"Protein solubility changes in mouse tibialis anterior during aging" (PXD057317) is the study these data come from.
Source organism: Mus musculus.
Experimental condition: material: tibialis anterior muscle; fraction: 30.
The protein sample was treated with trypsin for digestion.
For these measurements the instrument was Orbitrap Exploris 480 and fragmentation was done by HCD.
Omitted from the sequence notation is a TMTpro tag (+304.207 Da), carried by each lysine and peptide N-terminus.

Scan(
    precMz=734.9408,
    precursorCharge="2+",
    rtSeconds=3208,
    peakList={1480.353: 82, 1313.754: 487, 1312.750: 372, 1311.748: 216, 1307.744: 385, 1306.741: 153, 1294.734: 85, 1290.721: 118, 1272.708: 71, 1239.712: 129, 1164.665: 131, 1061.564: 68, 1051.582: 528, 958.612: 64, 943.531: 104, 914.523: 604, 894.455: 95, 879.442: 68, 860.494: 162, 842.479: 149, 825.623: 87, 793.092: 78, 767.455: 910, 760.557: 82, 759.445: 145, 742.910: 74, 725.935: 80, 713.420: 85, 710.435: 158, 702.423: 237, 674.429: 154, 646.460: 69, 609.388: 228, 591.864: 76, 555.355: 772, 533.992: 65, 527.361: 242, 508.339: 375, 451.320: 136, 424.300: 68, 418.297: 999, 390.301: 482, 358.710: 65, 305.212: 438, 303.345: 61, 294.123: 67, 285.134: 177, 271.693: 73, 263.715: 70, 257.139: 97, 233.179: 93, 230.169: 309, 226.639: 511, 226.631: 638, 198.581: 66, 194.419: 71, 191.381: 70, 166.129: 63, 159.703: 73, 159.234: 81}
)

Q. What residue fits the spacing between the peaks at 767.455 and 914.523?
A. The residue mass of phenylalanine (F) is 147.068, which matches the gap of 147.068.

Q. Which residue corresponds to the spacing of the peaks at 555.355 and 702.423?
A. The separation is 147.068, consistent with phenylalanine (F) at residue mass 147.068.

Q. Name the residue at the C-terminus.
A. Lysine, K.

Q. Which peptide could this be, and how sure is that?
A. IHFGTTGK (confidence 0.99)

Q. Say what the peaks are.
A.
y1	451.320
y2	508.339
y3	609.388
y4	710.435
y5	767.455
y6	914.523
y7	1051.582
b1	418.297
b2	555.355
b3	702.423
b4	759.445
b5	860.494
b5-H2O	842.479
b6-H2O	943.531
a1	390.301
a2	527.361
a3	674.429
precursor-H2O^2	725.935
internal-HF-CO	257.139
internal-HF	285.134
tag ion	305.212

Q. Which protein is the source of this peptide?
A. Myosin-2 (Myh2, G3UW82), residues 253 to 260; the same sequence is also encoded elsewhere (other genes: 3).

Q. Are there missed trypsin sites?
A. No site was missed.